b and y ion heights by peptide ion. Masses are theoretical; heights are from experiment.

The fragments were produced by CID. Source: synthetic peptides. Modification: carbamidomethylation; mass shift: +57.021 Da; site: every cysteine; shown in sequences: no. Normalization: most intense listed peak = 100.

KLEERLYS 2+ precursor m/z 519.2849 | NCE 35
-----
242.186 7% = b2
269.113 6% = y2
328.690 2% = b5²⁺
371.229 12% = b3
385.232 3% = b6²⁺
455.237 2% = y7²⁺
466.764 77% = b7²⁺
500.271 3% = b4
538.298 11% = y4
656.373 6% = b5
667.341 36% = y5
769.457 7% = b6
796.384 99% = y6
909.468 100% = y7
932.520 2% = b7
-----

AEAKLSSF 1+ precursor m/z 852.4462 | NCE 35
-----
272.124 5% = b3
340.150 2% = y3
400.219 36% = b4
453.234 3% = y4
513.303 96% = b5
581.329 29% = y5
600.335 80% = b6
652.366 100% = y6
687.367 84% = b7
781.409 2% = y7
-----

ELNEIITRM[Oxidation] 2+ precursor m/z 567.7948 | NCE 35
-----
166.053 5% = y1
243.134 3% = b2
322.154 18% = y2
357.177 9% = b3
423.202 63% = y3
446.731 6% = y7²⁺
485.272 3% = b8²⁺
486.219 11% = b4
536.286 100% = y4
599.304 17% = b5
649.370 30% = y5
712.388 11% = b6
778.413 9% = y6
813.435 4% = b7
892.456 12% = y7
969.536 29% = b8
-----

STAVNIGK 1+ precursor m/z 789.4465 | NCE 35
-----
260.124 8% = b3
317.218 33% = y3
359.193 15% = b4
431.261 88% = y4
473.235 38% = b5
530.330 36% = y5
586.320 100% = b6
601.367 33% = y6
643.341 30% = b7
702.414 3% = y7
-----

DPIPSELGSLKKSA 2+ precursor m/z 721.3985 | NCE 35
-----
305.182 2% = y3
326.171 4% = b3
433.277 1% = y4
558.817 37% = y11²⁺
615.359 7% = y12²⁺
633.393 4% = y6
663.885 100% = y13²⁺
676.875 5% = b13²⁺
690.414 3% = y7
803.499 3% = y8
1009.520 1% = b10
1019.573 1% = y10
1116.626 31% = y11
1137.615 1% = b11
-----

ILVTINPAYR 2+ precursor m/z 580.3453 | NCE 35
-----
175.119 4% = y1
227.175 38% = b2
310.661 1% = y5²⁺
326.244 17% = b3
338.182 5% = y2
367.203 2% = y6²⁺
409.219 10% = y3
417.727 1% = y7²⁺
427.292 17% = b4
467.261 49% = y8²⁺
506.272 46% = y4
523.803 13% = y9²⁺
540.376 26% = b5
620.315 87% = y5
654.419 11% = b6
733.399 40% = y6
822.508 2% = b8
834.447 88% = y7
933.515 100% = y8
985.572 4% = b9
1046.599 2% = y9
-----

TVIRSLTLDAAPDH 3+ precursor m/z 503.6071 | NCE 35
-----
156.077 3% = y1
184.582 1% = y3²⁺
201.123 23% = b2
255.619 2% = y5²⁺
271.104 1% = y2
313.132 11% = y6²⁺
314.207 5% = b3
335.716 7% = b6²⁺
368.156 64% = y3
369.674 29% = y7²⁺
386.240 10% = b7²⁺
420.198 18% = y8²⁺
439.194 54% = y4
442.782 30% = b8²⁺
470.309 12% = b4
476.740 4% = y9²⁺
510.231 20% = y5
520.256 1% = y10²⁺
535.814 31% = b10²⁺
557.341 4% = b5
571.332 35% = b11²⁺
598.307 7% = y11²⁺
625.258 66% = y6
654.849 100% = y12²⁺
670.425 17% = b6
704.383 3% = y13²⁺
738.342 9% = y7
771.472 29% = b7
839.389 7% = y8
884.556 10% = b8
999.583 3% = b9
-----

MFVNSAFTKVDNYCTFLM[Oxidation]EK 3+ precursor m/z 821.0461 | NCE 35
-----
279.116 17% = b2
342.175 3% = y5²⁺
378.185 7% = b3
392.699 2% = y6²⁺
423.191 12% = y3
472.714 7% = y7²⁺
492.228 3% = b4
536.275 8% = y4
554.246 8% = y8²⁺
563.292 2% = b10²⁺
579.260 7% = b5
611.268 7% = y9²⁺
620.805 7% = b11²⁺
650.297 13% = b6
668.781 5% = y10²⁺
677.827 5% = b12²⁺
683.343 18% = y5
718.315 12% = y11²⁺
759.358 13% = b13²⁺
782.363 13% = y12²⁺
784.391 65% = y6
797.365 13% = b7
832.887 17% = y13²⁺
839.374 3% = b14²⁺
889.897 7% = b15²⁺
898.413 8% = b8
906.421 62% = y14²⁺
941.939 20% = y15²⁺
944.422 37% = y7
963.432 3% = b16²⁺
985.455 27% = y16²⁺
1019.974 12% = b17²⁺
1026.508 5% = b9
1042.477 88% = y17²⁺
1092.011 100% = y18²⁺
1093.491 50% = b18²⁺
1107.485 7% = y8
1125.576 5% = b10
1158.013 8% = b19²⁺
1165.545 22% = y19²⁺
1221.528 8% = y9
1240.603 3% = b11
1336.555 7% = y10
1354.646 3% = b12
1517.709 2% = b13
-----

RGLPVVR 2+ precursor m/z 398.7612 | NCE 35
-----
175.119 84% = y1
212.637 5% = b4²⁺
214.130 5% = b2
235.658 2% = y4²⁺
262.171 1% = b5²⁺
274.187 5% = y2
292.200 1% = y5²⁺
311.705 1% = b6²⁺
320.711 8% = y6²⁺
327.214 13% = b3
373.256 2% = y3
424.267 2% = b4
470.309 36% = y4
523.335 71% = b5
583.393 11% = y5
622.404 100% = b6
640.414 43% = y6
-----

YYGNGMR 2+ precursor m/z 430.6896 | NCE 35
-----
175.119 1% = y1
327.134 33% = b2
349.158 1% = y6²⁺
363.181 4% = y3
384.155 3% = b3
477.224 4% = y4
498.198 2% = b4
534.245 100% = y5
697.309 11% = y6
-----

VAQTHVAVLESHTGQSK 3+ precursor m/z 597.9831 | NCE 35
-----
171.113 1% = b2
234.145 4% = y2
299.171 4% = b3
329.169 7% = y6²⁺
354.195 2% = b7²⁺
372.685 26% = y7²⁺
400.219 4% = b4
403.730 2% = b8²⁺
419.225 16% = y4
437.207 6% = y8²⁺
460.272 3% = b9²⁺
493.749 13% = y9²⁺
520.273 30% = y5
524.793 3% = b10²⁺
537.278 12% = b5
543.283 7% = y10²⁺
568.309 6% = b11²⁺
578.801 23% = y11²⁺
628.336 22% = y12²⁺
636.346 17% = b6
657.331 17% = y6
687.362 31% = b13²⁺
696.865 57% = y13²⁺
707.383 16% = b7
715.873 3% = b14²⁺
744.363 27% = y7
747.389 100% = y14²⁺
779.902 17% = b15²⁺
806.452 26% = b8
811.418 72% = y15²⁺
823.418 12% = b16²⁺
846.937 28% = y16²⁺
873.406 23% = y8
919.536 10% = b9
986.490 12% = y9
1048.579 12% = b10
1085.559 3% = y10
1135.611 4% = b11
1156.596 9% = y11
1255.664 3% = y12
-----

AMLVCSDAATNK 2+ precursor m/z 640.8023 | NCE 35
-----
203.085 13% = b2
261.156 6% = y2
310.156 1% = y6²⁺
316.169 35% = b3
353.672 5% = y7²⁺
362.203 15% = y3
415.237 26% = b4
433.241 17% = y4
483.221 9% = y9²⁺
504.278 8% = y5
539.763 31% = y10²⁺
575.268 19% = b5
605.284 12% = y11²⁺
619.305 18% = y6
662.300 5% = b6
706.337 28% = y7
777.327 6% = b7
848.364 12% = b8
866.367 100% = y8
919.401 15% = b9
965.436 46% = y9
1020.449 10% = b10
1078.520 19% = y10
1134.492 10% = b11
-----